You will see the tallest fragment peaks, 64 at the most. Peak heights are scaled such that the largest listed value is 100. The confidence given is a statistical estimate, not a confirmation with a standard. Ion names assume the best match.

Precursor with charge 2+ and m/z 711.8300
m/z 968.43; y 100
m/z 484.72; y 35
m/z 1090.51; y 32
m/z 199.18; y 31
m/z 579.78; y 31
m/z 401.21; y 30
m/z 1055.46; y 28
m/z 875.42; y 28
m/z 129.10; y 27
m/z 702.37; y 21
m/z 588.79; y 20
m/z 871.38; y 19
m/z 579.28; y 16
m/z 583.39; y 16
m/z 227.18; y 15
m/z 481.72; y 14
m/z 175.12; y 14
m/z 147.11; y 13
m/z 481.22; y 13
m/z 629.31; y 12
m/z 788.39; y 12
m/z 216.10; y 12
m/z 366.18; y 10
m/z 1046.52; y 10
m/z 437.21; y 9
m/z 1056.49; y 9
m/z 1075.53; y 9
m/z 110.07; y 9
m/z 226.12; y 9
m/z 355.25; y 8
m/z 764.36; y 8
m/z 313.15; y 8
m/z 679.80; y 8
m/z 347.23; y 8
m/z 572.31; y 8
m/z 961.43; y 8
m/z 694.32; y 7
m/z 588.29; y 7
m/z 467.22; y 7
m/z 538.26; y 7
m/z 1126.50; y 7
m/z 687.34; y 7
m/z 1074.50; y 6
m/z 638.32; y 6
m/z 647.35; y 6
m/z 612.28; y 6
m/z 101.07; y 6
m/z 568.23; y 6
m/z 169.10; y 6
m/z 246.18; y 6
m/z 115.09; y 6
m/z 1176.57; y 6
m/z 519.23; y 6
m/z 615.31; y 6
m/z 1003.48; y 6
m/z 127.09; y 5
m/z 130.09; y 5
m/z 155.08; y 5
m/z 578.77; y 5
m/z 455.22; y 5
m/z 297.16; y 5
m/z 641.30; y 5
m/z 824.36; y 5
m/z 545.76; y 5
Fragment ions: 175.12 (y1) | 401.21 (y3) | 871.38 (y7) | 968.43 (y8) | 484.72 (y8++) | 1055.46 (y9) | 1126.50 (y10) | 612.28 (y11++) | 297.16 (b4) | 455.22 (b6) | 519.23 (y9-H2O++) | 437.21 (b6-H2O) | 115.09 (a2) | 226.12 (AGP internal) | 313.15 (GPAS internal) | 568.23 (PPEED internal) | 579.28 (PASPPE internal)
Leading candidate: AAGPASPPEEDPER
Confidence: very high
Modified residues: none
Molecular formula: C59H91N17O24
Theoretical neutral mass: 1421.6423 Da
Precursor error: +2.2 ppm
Cleavages seen: 7 of 13
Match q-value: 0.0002
Source protein: Zinc finger protein 512B (ZNF512B, Q96KM6)
Location: 404-417
Protein's organism: Homo sapiens

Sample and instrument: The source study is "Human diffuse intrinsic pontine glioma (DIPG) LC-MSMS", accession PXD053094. The sample material stems from Homo sapiens. Experimental condition: material: anti-Flag immunoprecipitate from whole-cell lysate; extract: Flag affinity pull-down, SDS-PAGE gel bands. The digest was prepared with trypsin. Instrument: Q Exactive HF; fragmentation: HCD.